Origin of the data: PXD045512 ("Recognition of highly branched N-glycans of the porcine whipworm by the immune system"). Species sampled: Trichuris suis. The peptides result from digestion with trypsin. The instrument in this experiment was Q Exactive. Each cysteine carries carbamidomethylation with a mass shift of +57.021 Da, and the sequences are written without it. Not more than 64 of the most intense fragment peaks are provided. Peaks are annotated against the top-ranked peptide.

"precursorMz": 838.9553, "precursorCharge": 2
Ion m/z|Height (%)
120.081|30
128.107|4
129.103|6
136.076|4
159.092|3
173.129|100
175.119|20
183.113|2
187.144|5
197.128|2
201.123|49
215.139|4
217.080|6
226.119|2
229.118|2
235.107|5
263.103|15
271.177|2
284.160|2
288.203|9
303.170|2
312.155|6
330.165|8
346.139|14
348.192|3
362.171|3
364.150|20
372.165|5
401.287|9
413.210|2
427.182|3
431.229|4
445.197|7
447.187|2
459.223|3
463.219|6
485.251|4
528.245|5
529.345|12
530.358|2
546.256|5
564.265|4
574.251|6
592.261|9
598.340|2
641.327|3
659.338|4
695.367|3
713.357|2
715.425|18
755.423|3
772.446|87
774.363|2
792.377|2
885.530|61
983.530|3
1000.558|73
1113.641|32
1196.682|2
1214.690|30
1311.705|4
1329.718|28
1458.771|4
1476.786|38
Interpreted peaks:
175.119,y1 +R
288.203,y2 +L
401.287,y3 +L
529.345,y4 +Q
715.425,y5 +W
772.446,y6 +G
885.530,y7 +I
1000.558,y8 +D
1113.641,y9 +L
1214.690,y10 +T
1329.718,y11 +D
1476.786,y12 +F
201.123,b2 +TV
348.192,b3 +F
463.219,b4 +D
564.265,b5 +T
792.377,b7 +LD
271.177,y2-NH3
755.423,y6-NH3
983.530,y8-NH3
1196.682,y10-H2O
1311.705,y11-H2O
1458.771,y12-H2O
183.113,b2-H2O
546.256,b5-H2O
659.338,b6-H2O
774.363,b7-H2O
173.129,a2
187.144,internal TL-CO
197.128,internal TL-H2O
215.139,internal TL
229.118,internal LD
235.107,internal FD-CO
263.103,internal FD
312.155,internal DTL-H2O
330.165,internal DTL
346.139,internal FDT-H2O
362.171,internal VFD
364.150,internal FDT
372.165,internal GWQ
445.197,internal DTLD
485.251,internal IGWQ
120.081,F immonium
159.092,W immonium
Top hit: TVFDTLDIGWQLLR (0.99)
Elemental formula: C78H121N19O22
Calculated mass: 1675.8934 Da
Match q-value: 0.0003
Protein match: Vacuolar proton pump subunit B (M513_09883, A0A085N7Z9)
Residues: 528-541
Neutral mass: 1675.896 Da
Residues the ladder does not order: T1-V2